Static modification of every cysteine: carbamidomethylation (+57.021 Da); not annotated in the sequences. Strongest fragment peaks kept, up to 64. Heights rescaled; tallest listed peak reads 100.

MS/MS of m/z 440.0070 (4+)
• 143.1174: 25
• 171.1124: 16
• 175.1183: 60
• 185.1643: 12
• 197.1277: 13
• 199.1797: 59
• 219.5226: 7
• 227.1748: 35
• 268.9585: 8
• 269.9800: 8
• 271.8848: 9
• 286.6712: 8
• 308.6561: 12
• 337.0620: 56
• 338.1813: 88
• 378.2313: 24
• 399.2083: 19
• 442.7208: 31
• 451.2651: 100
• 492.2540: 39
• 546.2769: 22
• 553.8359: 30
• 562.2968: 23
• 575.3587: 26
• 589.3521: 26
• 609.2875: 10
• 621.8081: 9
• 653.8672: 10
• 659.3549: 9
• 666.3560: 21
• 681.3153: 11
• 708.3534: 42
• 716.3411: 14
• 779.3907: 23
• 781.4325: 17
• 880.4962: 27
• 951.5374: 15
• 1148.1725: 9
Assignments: 175.1183 is y1 +R, 338.1813 is y2 +Y, 451.2651 is y3 +L, 227.1748 is b2 +LI, 553.8359 is b10²⁺, 589.3521 is b11²⁺ +A, 562.2968 is y4-H2O, 199.1797 is a2
Best match: LIVKRPLDGNAELYR (90%)
Modified residues: none; Precursor mass error: -0.4 ppm; Organism: Mycolicibacterium smegmatis; Observed mass: 1755.999 Da; Order not fixed by the main ion series: V3-N10

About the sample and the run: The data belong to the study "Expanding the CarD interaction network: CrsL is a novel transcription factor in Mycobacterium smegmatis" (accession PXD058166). Species: Mycolicibacterium smegmatis. Digested with trypsin. The instrument in this experiment was Orbitrap Fusion Lumos; ions were fragmented by HCD.